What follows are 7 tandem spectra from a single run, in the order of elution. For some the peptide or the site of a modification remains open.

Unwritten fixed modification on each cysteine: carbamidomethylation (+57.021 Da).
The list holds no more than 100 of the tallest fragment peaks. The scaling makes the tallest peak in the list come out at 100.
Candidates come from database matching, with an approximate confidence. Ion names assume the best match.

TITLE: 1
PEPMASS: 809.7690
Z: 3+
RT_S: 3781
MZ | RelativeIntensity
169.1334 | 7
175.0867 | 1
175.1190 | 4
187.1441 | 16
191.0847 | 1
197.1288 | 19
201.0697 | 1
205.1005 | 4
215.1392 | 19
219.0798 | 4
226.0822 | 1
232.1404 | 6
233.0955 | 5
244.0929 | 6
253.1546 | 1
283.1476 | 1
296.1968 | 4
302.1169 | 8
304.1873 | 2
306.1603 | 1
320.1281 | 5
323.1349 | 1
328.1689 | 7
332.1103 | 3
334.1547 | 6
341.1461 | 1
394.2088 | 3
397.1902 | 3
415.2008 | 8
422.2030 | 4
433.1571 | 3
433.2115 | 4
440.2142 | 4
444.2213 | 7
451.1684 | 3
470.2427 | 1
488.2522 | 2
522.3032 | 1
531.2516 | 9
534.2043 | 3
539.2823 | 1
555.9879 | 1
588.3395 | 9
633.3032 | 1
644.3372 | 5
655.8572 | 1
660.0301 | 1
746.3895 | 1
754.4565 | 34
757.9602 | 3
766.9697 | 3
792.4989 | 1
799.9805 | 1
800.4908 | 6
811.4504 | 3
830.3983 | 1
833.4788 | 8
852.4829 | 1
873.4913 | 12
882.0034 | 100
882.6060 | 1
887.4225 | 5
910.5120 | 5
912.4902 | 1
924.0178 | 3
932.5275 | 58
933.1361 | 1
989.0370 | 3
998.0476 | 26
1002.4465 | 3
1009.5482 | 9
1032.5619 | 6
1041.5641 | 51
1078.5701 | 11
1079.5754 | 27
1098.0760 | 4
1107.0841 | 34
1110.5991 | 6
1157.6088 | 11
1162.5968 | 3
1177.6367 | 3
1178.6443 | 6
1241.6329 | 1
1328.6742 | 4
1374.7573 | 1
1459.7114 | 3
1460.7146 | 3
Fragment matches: y1+ 175.1190, y6+ 754.4565, y14++ 833.4788, y15++ 882.0034, y16++ 932.5275, y17++ 998.0476, y18++ 1041.5641, y19++ 1107.0841, y20++ 1157.6088, b2+ 215.1392, b4+ 433.2115, y15-NH3++ 873.4913, y16-NH3++ 924.0178, y17-H2O++ 989.0370, y18-H2O++ 1032.5619, y19-H2O++ 1098.0760, b2-H2O+ 197.1288, b3-H2O+ 328.1689, b4-H2O+ 415.2008, a2+ 187.1441, internal MS-CO 191.0847, internal MS-H2O 201.0697, internal TM-CO 205.1005, internal MS 219.0798, internal TM 233.0955, internal TMS-H2O 302.1169, internal TMS 320.1281, internal TMSM 451.1684
Best match: ITMSMTPPLVSMLRDPLLQQR (confidence 0.90)
Formula: C105H183N29O30S3
Precursor mass error: +0.2 ppm
Precursor neutral mass: 2426.285 Da
Stretches of unproven order: P8-D15, P16-Q20
Likely interfering peptide: ENPVVPSVYWIWK, charge 2, m/z 808.93; its peaks: b2+ 244.0929, b3+ 341.1461, b4+ 440.2142, b5+ 539.2823, y8+ 1078.5701, y9+ 1177.6367

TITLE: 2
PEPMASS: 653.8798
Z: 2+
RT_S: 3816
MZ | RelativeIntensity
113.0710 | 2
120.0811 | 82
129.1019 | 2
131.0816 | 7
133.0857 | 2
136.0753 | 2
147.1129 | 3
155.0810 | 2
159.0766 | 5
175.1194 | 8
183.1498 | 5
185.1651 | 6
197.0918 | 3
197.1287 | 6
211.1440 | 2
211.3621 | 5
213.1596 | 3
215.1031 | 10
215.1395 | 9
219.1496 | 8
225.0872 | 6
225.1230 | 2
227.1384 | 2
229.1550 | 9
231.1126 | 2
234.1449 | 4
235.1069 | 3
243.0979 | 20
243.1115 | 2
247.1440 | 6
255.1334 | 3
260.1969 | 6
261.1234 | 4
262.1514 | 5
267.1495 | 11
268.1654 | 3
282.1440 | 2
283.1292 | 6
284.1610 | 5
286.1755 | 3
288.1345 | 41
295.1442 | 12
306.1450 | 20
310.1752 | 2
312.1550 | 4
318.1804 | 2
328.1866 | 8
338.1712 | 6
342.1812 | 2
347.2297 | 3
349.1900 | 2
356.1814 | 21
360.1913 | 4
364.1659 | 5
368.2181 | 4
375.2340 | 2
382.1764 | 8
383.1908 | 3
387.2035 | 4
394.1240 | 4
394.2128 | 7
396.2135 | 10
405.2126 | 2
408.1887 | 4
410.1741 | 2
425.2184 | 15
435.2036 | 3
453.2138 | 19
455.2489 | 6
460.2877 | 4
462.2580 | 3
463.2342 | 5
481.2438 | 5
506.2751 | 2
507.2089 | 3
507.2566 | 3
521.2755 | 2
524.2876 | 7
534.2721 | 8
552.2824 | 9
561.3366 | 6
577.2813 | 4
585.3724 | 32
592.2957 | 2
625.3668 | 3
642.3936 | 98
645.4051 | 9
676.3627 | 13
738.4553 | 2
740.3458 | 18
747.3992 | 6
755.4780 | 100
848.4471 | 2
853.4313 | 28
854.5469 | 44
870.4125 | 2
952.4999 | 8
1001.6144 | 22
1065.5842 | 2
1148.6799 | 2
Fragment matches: y1+ 175.1194, y2+ 262.1514, y3+ 375.2340, y5+ 585.3724, y6+ 642.3936, y7+ 755.4780, y8+ 854.5469, y9+ 1001.6144, y10+ 1148.6799, b2+ 159.0766, b3+ 306.1450, b4+ 453.2138, b5+ 552.2824, y6-NH3+ 625.3668, y7-NH3+ 738.4553, b3-H2O+ 288.1345, b4-H2O+ 435.2036, b5-H2O+ 534.2721, a2+ 131.0816, a4+ 425.2184, a5+ 524.2876, internal GP 155.0810, internal PL-CO 183.1498, internal VI-CO 185.1651, internal PL 211.1440, internal VI 213.1596, internal FV-CO 219.1496, internal SF 235.1069, internal FV 247.1440, internal FF-CO 267.1495, internal IGP 268.1654, internal FF 295.1442, internal SFF-H2O 364.1659, internal SFF 382.1764, internal FFV 394.2128, internal SFFV 481.2438, Imm-F 120.0811
Best match: ASFFVIGPLLSR (confidence 0.99)
Formula: C63H99N15O15
Precursor mass error: +0.4 ppm
Precursor neutral mass: 1305.745 Da
Stretches of unproven order: A1-S2, P8-L9

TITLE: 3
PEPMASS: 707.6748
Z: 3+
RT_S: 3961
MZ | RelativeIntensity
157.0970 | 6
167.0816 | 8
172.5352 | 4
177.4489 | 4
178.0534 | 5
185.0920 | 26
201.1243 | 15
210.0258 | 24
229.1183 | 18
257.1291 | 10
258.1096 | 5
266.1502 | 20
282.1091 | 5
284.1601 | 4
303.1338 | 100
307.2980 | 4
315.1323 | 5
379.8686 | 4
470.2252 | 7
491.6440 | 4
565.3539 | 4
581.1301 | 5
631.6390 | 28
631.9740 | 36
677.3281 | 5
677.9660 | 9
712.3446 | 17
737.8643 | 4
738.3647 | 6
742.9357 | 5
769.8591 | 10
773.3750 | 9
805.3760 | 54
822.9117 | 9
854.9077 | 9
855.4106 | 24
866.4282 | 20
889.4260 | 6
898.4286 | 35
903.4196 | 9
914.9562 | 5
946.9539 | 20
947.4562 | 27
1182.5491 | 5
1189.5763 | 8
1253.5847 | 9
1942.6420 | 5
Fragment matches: y10+ 1182.5491, y11+ 1253.5847, y13++ 712.3446, y14++ 769.8591, y15++ 805.3760, y16++ 854.9077, y17++ 898.4286, y18++ 946.9539, y18+++ 631.6390, b2+ 229.1183, y11-CH4SO+ 1189.5763, y14-CH4SO++ 737.8643, y15-CH4SO++ 773.3750, y16-CH4SO++ 822.9117, y17-CH4SO++ 866.4282, y17-H2O++ 889.4260, y18-CH4SO++ 914.9562, a2+ 201.1243, internal ADA 258.1096, internal PSV-H2O 266.1502, internal PSV 284.1601, internal PSVAD 470.2252, y18+++ isotope 631.9740, y14-CH4SO++ isotope 738.3647, y18++ isotope 947.4562
Best match: LDPSVADAVATAMRDWAM[+15.9949]GK (confidence 0.55); alternatively LDPSVADAVATAM[+15.9949]RDWAMGK (confidence 0.30)
Precursor neutral mass: 2120.003 Da

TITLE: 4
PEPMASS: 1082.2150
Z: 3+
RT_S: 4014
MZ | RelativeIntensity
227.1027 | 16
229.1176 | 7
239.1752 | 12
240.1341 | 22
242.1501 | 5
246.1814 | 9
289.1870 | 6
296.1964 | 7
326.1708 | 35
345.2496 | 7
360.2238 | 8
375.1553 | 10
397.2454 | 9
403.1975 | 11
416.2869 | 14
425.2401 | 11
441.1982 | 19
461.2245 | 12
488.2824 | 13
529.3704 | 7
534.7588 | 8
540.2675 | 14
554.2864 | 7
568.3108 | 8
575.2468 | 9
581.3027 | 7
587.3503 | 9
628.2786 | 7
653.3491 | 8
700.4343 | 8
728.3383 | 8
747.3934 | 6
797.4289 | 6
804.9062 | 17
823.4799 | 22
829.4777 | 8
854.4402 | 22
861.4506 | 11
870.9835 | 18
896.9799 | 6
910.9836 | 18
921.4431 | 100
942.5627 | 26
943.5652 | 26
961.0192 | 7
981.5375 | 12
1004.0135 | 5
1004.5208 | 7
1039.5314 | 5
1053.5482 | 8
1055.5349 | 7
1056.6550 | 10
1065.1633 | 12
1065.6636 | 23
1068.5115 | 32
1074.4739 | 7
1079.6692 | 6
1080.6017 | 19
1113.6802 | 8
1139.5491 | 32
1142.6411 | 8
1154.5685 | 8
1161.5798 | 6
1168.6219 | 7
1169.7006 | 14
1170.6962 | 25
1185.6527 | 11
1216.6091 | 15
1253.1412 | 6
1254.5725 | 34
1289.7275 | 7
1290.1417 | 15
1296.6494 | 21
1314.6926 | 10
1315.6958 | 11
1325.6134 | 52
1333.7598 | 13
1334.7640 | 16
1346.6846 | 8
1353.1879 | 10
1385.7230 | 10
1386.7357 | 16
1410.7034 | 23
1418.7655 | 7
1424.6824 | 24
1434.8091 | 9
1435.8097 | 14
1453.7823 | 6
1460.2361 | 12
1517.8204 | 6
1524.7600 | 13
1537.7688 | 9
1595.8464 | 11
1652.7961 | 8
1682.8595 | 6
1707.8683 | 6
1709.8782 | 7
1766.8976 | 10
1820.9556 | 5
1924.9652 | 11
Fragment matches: y5+ 581.3027, y8+ 921.4431, y8++ 461.2245, y9+ 1068.5115, y9++ 534.7588, y10+ 1139.5491, y11+ 1254.5725, y12+ 1325.6134, y13+ 1424.6824, y14+ 1537.7688, y15+ 1652.7961, y23++ 1253.1412, y24++ 1296.6494, y25++ 1353.1879, y26++ 1410.7034, y27++ 1460.2361, y28++ 1524.7600, b3+ 326.1708, b4+ 425.2401, b5+ 540.2675, b6+ 653.3491, b10+ 1080.6017, b14++ 747.3934, b16+ 1707.8683, b16++ 854.4402, b17+ 1820.9556, b17++ 910.9836, b20++ 1053.5482, a4+ 397.2454, internal PE 227.1027, internal EV 229.1176, internal PEVD 441.1982, internal PEVDI 554.2864, internal PGQMVD 628.2786
Best match: VPEVDISALRPGQMVDIVADAFPNETFTGR (confidence 0.99)
Formula: C143H226N38O46S
Precursor mass error: -0.1 ppm
Precursor neutral mass: 3243.623 Da
Stretches of unproven order: V1-P2, A8-R10, P11-M14, P23-E25, T26-R30

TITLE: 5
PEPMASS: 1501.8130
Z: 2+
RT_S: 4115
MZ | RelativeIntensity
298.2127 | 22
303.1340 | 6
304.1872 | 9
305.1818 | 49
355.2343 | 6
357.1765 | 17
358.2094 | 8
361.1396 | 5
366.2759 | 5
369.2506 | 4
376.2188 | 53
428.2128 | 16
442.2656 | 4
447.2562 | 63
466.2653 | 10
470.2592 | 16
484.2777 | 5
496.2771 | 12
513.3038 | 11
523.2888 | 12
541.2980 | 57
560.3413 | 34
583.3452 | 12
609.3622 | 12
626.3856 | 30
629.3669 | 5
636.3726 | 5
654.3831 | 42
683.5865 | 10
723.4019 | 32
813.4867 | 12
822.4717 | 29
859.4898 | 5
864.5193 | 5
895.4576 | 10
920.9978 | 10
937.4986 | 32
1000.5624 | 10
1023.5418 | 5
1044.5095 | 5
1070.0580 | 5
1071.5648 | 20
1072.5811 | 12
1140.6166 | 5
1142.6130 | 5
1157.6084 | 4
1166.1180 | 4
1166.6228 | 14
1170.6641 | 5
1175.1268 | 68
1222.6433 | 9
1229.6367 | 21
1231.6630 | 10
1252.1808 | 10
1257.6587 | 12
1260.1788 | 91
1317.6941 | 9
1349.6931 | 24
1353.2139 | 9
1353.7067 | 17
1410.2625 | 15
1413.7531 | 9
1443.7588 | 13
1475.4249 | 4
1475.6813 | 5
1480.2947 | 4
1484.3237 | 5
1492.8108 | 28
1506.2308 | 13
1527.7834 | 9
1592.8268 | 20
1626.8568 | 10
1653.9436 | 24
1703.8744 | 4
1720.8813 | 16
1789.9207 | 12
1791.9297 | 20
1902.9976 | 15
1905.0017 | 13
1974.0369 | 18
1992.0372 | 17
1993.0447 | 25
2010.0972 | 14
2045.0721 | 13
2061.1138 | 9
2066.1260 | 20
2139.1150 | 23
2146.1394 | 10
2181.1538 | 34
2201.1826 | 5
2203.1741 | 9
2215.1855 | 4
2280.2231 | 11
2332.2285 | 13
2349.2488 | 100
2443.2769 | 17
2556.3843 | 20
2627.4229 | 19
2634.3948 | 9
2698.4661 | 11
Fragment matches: y3+ 305.1818, y4+ 376.2188, y5+ 447.2562, y6+ 560.3413, y7+ 723.4019, y8+ 822.4717, y9+ 937.4986, y13+ 1349.6931, y15+ 1592.8268, y16+ 1720.8813, y17+ 1791.9297, y18+ 1905.0017, y19+ 1992.0372, y20+ 2139.1150, y20++ 1070.0580, y22+ 2349.2488, y22++ 1175.1268, y23++ 1231.6630, y24++ 1260.1788, y25+ 2634.3948, y25++ 1317.6941, y26++ 1353.2139, b3+ 298.2127, b4+ 369.2506, b5+ 484.2777, b6+ 541.2980, b7+ 654.3831, b9+ 864.5193, b16+ 1653.9436, b20+ 2066.1260, b21+ 2181.1538, b22+ 2280.2231, b22++ 1140.6166, b23+ 2443.2769, b24+ 2556.3843, b25+ 2627.4229, b26+ 2698.4661, y4-H2O+ 358.2094, y16-NH3+ 1703.8744, y19-H2O+ 1974.0369, y22-NH3+ 2332.2285, y22-H2O++ 1166.1180, y22-NH3++ 1166.6228, b5-H2O+ 466.2653, b6-H2O+ 523.2888, b7-H2O+ 636.3726, a6+ 513.3038, a7+ 626.3856, p-H2O++ 1492.8108, internal LADG 357.1765, internal PIFSLA 629.3669, y26++ isotope 1353.7067, y19+ isotope 1993.0447
Best match: ALLADGLPIFSLAQSRPSLDDVYLAATGK (confidence 0.99)
Formula: C136H220N34O42
Precursor mass error: -0.3 ppm
Precursor neutral mass: 3001.611 Da
Stretches of unproven order: A1-L3, P8-I9, S15-R16, P17-D20, T27-K29

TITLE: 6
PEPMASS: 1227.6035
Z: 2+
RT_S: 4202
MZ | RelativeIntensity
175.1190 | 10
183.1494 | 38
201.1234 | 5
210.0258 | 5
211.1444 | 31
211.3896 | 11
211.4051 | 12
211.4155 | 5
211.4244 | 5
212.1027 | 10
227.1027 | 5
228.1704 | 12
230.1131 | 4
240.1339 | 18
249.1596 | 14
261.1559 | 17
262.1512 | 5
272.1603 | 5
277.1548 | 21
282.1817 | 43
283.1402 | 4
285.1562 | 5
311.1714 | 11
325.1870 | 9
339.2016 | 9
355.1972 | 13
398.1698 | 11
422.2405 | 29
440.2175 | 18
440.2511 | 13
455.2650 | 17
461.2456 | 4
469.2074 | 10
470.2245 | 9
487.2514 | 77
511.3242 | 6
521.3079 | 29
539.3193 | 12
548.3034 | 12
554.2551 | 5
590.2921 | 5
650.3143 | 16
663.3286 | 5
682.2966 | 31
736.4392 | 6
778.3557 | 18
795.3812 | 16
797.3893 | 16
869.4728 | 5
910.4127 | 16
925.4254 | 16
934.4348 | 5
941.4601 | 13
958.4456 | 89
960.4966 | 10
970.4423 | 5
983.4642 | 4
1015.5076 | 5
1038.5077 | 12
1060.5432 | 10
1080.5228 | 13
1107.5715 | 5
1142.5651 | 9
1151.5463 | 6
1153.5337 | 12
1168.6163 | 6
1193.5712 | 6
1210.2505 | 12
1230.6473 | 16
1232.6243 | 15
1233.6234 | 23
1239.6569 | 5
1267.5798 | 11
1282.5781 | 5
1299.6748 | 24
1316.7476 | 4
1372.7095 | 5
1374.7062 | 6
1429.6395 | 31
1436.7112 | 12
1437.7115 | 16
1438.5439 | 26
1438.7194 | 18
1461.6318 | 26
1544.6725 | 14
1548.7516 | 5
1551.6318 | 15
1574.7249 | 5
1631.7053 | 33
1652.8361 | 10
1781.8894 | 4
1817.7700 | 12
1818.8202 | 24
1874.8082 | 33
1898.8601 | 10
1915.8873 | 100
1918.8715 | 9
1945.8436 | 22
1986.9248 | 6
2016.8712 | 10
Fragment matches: y2+ 261.1559, y4+ 487.2514, y5+ 650.3143, y6+ 797.3893, y7+ 983.4642, y11+ 1461.6318, y12+ 1574.7249, y14+ 1818.8202, y15+ 1915.8873, y15++ 958.4456, y16+ 1986.9248, b4+ 355.1972, b6+ 539.3193, y4-NH3+ 470.2245, y15-NH3+ 1898.8601, b3-H2O+ 240.1339, b6-H2O+ 521.3079, a6+ 511.3242, internal PIA 282.1817, internal IGN 285.1562, internal PPFI 455.2650
Best match: GTVPIAPPFIGNCFWFYPENK (confidence 0.99)
Formula: C119H164N26O29S
Precursor mass error: +1.9 ppm
Precursor neutral mass: 2453.192 Da
Stretches of unproven order: G1-P4, P8-F9, G11-F14, P18-E19, N20-K21
Likely interfering peptide: IYYAAGWSDFEDLFDDSNISK, charge 2, m/z 1228.55; its peaks: b2+ 277.1548, b3+ 440.2175, y5+ 548.3034, y6+ 663.3286, y7+ 778.3557, y8+ 925.4254, y9+ 1038.5077, y10+ 1153.5337, y11+ 1282.5781, y13+ 1544.6725, y14+ 1631.7053, y16+ 1874.8082, y17+ 1945.8436, y18+ 2016.8712

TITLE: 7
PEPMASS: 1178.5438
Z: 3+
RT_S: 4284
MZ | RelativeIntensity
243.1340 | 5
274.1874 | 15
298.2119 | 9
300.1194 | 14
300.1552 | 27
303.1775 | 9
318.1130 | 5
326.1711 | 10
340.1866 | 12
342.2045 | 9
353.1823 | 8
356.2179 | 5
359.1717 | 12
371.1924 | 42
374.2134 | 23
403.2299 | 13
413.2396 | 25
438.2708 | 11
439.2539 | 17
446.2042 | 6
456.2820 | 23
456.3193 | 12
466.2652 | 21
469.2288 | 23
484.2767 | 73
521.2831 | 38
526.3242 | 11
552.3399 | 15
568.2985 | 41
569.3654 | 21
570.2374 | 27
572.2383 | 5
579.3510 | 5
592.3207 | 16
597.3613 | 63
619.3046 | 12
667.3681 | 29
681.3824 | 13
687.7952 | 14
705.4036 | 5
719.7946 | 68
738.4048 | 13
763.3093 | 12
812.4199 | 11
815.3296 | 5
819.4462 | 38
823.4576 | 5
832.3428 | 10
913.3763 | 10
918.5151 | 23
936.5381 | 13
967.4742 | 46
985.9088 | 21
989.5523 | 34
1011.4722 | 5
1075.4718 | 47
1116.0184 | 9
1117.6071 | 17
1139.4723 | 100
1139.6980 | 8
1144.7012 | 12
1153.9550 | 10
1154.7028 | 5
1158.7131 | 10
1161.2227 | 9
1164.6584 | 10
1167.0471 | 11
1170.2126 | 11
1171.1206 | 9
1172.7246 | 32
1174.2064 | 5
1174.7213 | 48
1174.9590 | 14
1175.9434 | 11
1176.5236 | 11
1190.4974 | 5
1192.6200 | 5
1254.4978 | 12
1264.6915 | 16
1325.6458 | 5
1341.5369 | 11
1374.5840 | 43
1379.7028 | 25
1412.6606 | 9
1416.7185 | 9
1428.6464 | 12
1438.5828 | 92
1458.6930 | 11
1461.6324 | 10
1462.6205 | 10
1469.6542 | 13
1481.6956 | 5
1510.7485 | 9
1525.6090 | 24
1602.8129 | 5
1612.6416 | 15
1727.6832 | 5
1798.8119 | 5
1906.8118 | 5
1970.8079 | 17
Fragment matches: y2+ 274.1874, y3+ 403.2299, y5+ 619.3046, y7+ 913.3763, y9+ 1139.4723, y9++ 570.2374, y10+ 1254.4978, y11+ 1341.5369, y12+ 1438.5828, y12++ 719.7946, y13+ 1525.6090, y13++ 763.3093, y14+ 1612.6416, y17+ 1970.8079, y17++ 985.9088, b4+ 371.1924, b5+ 484.2767, b6+ 597.3613, b8+ 823.4576, b9+ 936.5381, b11+ 1164.6584, y9-CH4SO+ 1075.4718, y10-CH4SO+ 1190.4974, y12-CH4SO+ 1374.5840, y12-CH4SO++ 687.7952, y17-CH4SO+ 1906.8118, b4-H2O+ 353.1823, b5-H2O+ 466.2652, b6-H2O+ 579.3510, a5+ 456.2820, a6+ 569.3654, internal PSD 300.1194, internal LAD 300.1552, internal LPE 340.1866, internal DLL 342.2045, internal PFN 359.1717, internal LADL 413.2396, internal DLLP 439.2539, internal PFNS 446.2042, internal PEIE 469.2288, internal PEIEV 568.2985, internal PEIEVV 667.3681
Best match: ALADLLPEIEVVANDPFNSSPSDPEM[+15.9949]M[+15.9949]SEEVR (confidence 0.98)
Formula: C150H237N37O57S2
Precursor mass error: -3.7 ppm
Precursor neutral mass: 3532.610 Da
Stretches of unproven order: A1-D4, P7-E8, E10-V11, V12-D15, P16-N18, P24-E25, S28-E29, V31-R32

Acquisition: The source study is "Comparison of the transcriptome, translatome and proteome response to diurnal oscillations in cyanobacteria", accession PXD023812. Sample: Synechocystis sp. PCC 6803 substr. GT-I. Protein digestion was performed with trypsin. The fragmentation method was HCD, and the measurements were made on Q Exactive HF.